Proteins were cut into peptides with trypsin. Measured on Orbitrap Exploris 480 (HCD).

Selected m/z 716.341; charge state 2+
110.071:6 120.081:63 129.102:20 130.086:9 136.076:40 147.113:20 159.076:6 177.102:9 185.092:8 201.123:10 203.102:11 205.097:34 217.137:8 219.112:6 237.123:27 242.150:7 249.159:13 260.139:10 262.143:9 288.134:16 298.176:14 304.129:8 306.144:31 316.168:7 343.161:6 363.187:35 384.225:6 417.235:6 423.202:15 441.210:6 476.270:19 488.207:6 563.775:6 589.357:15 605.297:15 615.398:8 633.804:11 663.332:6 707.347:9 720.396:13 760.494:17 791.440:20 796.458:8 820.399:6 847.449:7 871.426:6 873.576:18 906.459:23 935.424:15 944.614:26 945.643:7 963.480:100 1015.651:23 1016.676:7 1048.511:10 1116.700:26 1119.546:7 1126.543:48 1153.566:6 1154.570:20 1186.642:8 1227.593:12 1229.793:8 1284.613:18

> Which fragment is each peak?
147.113 → y1 +K
363.187 → y3 +TD
476.270 → y4 +I
589.357 → y5 +L
720.396 → y6 +M
791.440 → y7 +A
906.459 → y8 +D
963.480 → y9 +G
1126.543 → y10 +Y
563.775 → y10(2+)
1227.593 → y11 +T
1284.613 → y12 +G
205.097 → b2 +FG
306.144 → b3 +T
129.102 → y1-H2O
130.086 → y1-NH3
605.297 → y11-H2O(2+)
633.804 → y12-H2O(2+)
288.134 → b3-H2O
177.102 → a2
159.076 → internal GT
316.168 → internal AML
120.081 → imm. F
136.076 → imm. Y

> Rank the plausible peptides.
* FGTYGDAMLITDK (prob. 99%)
Probably mixed in: TTLTAAITTVLAKK/2 at m/z 716.44, with b2 203.102, b4 417.235, y7 760.494, y8 873.576, y9 944.614, y10 1015.651, y11 1116.700